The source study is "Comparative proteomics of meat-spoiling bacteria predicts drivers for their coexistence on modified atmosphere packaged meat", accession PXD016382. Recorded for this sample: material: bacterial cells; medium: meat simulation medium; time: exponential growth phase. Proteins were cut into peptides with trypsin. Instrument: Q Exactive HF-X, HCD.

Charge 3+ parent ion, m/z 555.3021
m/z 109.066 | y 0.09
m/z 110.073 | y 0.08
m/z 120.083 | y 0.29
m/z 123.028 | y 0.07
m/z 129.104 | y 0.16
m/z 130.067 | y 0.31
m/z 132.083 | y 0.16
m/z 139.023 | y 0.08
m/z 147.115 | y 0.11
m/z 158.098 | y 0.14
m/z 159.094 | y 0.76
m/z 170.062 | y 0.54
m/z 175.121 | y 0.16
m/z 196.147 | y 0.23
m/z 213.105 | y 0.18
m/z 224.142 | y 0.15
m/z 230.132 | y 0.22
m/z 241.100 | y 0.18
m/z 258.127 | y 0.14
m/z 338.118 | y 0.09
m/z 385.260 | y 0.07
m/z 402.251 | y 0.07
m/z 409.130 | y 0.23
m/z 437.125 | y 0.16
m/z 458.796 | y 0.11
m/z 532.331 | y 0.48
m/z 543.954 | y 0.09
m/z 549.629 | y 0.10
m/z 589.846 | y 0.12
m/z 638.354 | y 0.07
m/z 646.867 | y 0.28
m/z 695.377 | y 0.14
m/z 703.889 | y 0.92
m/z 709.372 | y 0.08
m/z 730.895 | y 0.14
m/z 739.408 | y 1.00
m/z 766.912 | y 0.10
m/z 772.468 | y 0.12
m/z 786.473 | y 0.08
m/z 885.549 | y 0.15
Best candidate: WANNDFLYVRPIR 0.99
Mass error: +12.9 ppm | Cleavages seen: 9 of 12 | Source protein: Glycine--tRNA ligase beta subunit (glyS, A0ABS7V3V9) | Location: 144-156 | Species: Leuconostoc gelidum | Residues whose order the peaks leave open: Y8-R10, P11-I12
Assigned peaks:
m/z 109.066 | y 0.09 | id unassigned
m/z 110.073 | y 0.08 | id unassigned
m/z 120.083 | y 0.29 | id imm. F
m/z 123.028 | y 0.07 | id unassigned
m/z 129.104 | y 0.16 | id unassigned
m/z 130.067 | y 0.31 | id unassigned
m/z 132.083 | y 0.16 | id unassigned
m/z 139.023 | y 0.08 | id unassigned
m/z 147.115 | y 0.11 | id unassigned
m/z 158.098 | y 0.14 | id unassigned
m/z 159.094 | y 0.76 | id imm. W
m/z 170.062 | y 0.54 | id unassigned
m/z 175.121 | y 0.16 | id y1
m/z 196.147 | y 0.23 | id unassigned
m/z 213.105 | y 0.18 | id unassigned
m/z 224.142 | y 0.15 | id unassigned
m/z 230.132 | y 0.22 | id a2
m/z 241.100 | y 0.18 | id unassigned
m/z 258.127 | y 0.14 | id b2
m/z 338.118 | y 0.09 | id unassigned
m/z 385.260 | y 0.07 | id y3
m/z 402.251 | y 0.07 | id y6²⁺
m/z 409.130 | y 0.23 | id unassigned
m/z 437.125 | y 0.16 | id unassigned
m/z 458.796 | y 0.11 | id y7²⁺
m/z 532.331 | y 0.48 | id y8²⁺
m/z 543.954 | y 0.09 | id unassigned
m/z 549.629 | y 0.10 | id parent-NH3³⁺
m/z 589.846 | y 0.12 | id y9²⁺
m/z 638.354 | y 0.07 | id y10-NH3²⁺
m/z 646.867 | y 0.28 | id y10²⁺
m/z 695.377 | y 0.14 | id y11-NH3²⁺
m/z 703.889 | y 0.92 | id y11²⁺
m/z 709.372 | y 0.08 | id unassigned
m/z 730.895 | y 0.14 | id y12-NH3²⁺
m/z 739.408 | y 1.00 | id y12²⁺
m/z 766.912 | y 0.10 | id unassigned
m/z 772.468 | y 0.12 | id unassigned
m/z 786.473 | y 0.08 | id y6-NH3
m/z 885.549 | y 0.15 | id unassigned